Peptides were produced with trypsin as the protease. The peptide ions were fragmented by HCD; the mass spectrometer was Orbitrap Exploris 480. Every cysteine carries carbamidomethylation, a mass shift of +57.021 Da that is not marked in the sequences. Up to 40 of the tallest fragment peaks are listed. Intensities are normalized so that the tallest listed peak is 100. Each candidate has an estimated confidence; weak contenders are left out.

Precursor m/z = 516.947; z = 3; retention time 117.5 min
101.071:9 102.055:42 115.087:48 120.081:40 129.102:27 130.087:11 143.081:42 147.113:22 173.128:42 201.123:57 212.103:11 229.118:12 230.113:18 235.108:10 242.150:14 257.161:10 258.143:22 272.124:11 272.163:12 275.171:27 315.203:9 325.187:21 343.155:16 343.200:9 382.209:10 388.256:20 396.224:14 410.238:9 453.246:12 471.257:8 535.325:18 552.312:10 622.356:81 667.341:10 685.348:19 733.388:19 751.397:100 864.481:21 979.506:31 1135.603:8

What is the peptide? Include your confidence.
AASIAGVDIESFLQK
Match confidence: 99%

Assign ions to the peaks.
Imm-Q = 101.071; Imm-E = 102.055; a2 = 115.087; Imm-F = 120.081; y1-H2O = 129.102; y1-NH3 = 130.087; b2 = 143.081; y1 = 147.113; int SI-CO = 173.128; int SI = 201.123; b3-H2O = 212.103; int DI = 229.118; b3 = 230.113; int SF = 235.108; int LQ = 242.150; y2-H2O = 257.161; y2-NH3 = 258.143; int GVD = 272.124; y2 = 275.171; a4 = 315.203; b4-H2O = 325.187; b4 = 343.200; y3 = 388.256; b5-H2O = 396.224; b6-H2O = 453.246; b6 = 471.257; y4 = 535.325; b7-H2O = 552.312; y5 = 622.356; b8-H2O = 667.341; b8 = 685.348; y6-H2O = 733.388; y6 = 751.397; y7 = 864.481; y8 = 979.506; y10 = 1135.603

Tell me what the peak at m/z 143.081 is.
m/z 143.081 is identified as b2, representing the first 2 residues (AA), charge 1+.

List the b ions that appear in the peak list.
b2, b3, b4, b6 and b8.